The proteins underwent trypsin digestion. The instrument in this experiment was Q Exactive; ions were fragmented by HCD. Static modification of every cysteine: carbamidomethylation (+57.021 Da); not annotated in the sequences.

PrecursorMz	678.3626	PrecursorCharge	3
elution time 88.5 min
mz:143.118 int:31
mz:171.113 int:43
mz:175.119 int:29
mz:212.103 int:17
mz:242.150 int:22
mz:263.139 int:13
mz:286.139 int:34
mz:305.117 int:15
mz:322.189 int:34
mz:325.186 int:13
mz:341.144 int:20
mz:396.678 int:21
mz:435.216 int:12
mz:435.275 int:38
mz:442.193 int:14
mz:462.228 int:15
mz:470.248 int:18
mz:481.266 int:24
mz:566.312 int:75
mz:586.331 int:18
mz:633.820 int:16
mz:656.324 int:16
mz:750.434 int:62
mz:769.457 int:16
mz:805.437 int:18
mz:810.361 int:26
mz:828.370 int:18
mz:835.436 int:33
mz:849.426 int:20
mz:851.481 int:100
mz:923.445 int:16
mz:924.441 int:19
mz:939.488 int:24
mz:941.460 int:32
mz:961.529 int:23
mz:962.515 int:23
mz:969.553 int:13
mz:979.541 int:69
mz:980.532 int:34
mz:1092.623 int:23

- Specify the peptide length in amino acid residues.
  The peptide is 18 residues long.

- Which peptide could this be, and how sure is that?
  VADPENTTLLQTALMLFR
Probability: 99%

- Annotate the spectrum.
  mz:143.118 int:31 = a2
mz:171.113 int:43 = b2
mz:175.119 int:29 = y1
mz:212.103 int:17 = ?
mz:242.150 int:22 = internal-LQ
mz:263.139 int:13 = ?
mz:286.139 int:34 = b3
mz:305.117 int:15 = ?
mz:322.189 int:34 = y2
mz:325.186 int:13 = ?
mz:341.144 int:20 = internal-PEN
mz:396.678 int:21 = ?
mz:435.216 int:12 = ?
mz:435.275 int:38 = y3
mz:442.193 int:14 = internal-PENT
mz:462.228 int:15 = ?
mz:470.248 int:18 = ?
mz:481.266 int:24 = y8-H2O++
mz:566.312 int:75 = y4
mz:586.331 int:18 = ?
mz:633.820 int:16 = ?
mz:656.324 int:16 = internal-PENTTL
mz:750.434 int:62 = y6
mz:769.457 int:16 = ?
mz:805.437 int:18 = ?
mz:810.361 int:26 = b8-H2O
mz:828.370 int:18 = b8
mz:835.436 int:33 = ?
mz:849.426 int:20 = ?
mz:851.481 int:100 = y7
mz:923.445 int:16 = b9-H2O
mz:924.441 int:19 = b9-H2O 13C
mz:939.488 int:24 = ?
mz:941.460 int:32 = b9
mz:961.529 int:23 = y8-H2O
mz:962.515 int:23 = y8-NH3
mz:969.553 int:13 = ?
mz:979.541 int:69 = y8
mz:980.532 int:34 = ?
mz:1092.623 int:23 = y9